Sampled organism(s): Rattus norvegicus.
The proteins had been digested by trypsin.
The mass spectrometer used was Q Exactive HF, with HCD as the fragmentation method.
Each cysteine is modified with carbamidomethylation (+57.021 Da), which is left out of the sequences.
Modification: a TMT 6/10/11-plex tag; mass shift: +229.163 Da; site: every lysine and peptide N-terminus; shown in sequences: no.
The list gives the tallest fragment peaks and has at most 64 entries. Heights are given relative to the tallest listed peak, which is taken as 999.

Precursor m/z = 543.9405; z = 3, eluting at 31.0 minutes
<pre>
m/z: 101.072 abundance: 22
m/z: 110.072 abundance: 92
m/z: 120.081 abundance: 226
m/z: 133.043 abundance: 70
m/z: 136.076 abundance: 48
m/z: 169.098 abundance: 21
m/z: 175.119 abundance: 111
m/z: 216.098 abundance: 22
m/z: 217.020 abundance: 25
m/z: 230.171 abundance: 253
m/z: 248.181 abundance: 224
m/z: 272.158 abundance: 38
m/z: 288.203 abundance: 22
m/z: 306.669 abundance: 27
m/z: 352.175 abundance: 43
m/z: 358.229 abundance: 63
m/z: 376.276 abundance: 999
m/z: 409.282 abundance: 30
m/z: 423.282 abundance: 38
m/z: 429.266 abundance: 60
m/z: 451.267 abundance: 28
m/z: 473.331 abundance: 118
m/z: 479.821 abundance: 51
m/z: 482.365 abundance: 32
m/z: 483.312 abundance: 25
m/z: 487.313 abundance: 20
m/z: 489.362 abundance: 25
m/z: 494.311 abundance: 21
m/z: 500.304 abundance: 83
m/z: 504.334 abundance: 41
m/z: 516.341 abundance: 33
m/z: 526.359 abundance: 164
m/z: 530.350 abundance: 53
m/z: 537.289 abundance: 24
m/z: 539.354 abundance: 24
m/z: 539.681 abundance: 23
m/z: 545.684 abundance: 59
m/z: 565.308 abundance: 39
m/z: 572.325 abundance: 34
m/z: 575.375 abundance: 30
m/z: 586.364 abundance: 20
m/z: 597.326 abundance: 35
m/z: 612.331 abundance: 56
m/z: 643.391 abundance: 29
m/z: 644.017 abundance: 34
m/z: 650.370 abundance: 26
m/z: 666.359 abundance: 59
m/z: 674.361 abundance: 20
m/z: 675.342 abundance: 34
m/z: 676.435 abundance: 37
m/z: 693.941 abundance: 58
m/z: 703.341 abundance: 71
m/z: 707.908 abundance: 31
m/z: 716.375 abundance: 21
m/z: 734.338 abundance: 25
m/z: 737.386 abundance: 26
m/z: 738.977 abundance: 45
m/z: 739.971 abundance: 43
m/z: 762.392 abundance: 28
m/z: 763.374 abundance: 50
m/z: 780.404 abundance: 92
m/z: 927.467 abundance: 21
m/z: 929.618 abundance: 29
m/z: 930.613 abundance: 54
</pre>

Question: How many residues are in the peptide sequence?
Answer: A total of 11 residues.

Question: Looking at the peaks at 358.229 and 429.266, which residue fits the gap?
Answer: Subtraction gives 71.037, which matches the residue mass of alanine (A) (71.037).

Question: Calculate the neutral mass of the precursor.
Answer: 1628.800 Da, found by subtracting 1.00728 from the m/z and multiplying the difference by 3.

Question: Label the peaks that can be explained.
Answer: 175.12 [y1+ +R], 288.20 [y2+ +L], 451.27 [y3+ +Y], 565.31 [y4+ +N], 666.36 [y5+ +T], 780.40 [y6+ +N], 927.47 [y7+ +F], 358.23 [b1+ +Q], 429.27 [b2+ +A], 703.34 [b4+ +NC], 762.39 [y6-H2O+], 763.37 [y6-NH3+], 675.34 [a4+], 101.07 [imm(Q)], 120.08 [imm(F)], 133.04 [imm(C(cam))], 136.08 [imm(Y)], 230.17 [intact tag]

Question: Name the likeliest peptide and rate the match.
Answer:
  QANCFNTNYLR (near certain, 99%)

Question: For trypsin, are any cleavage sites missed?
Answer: The peptide contains none.

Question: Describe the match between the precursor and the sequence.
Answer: Theoretical m/z 543.9383; mass error +4.0 ppm.

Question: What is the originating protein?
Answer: Extracellular matrix protein 1 (Ecm1, Q62894), residues 517 to 527.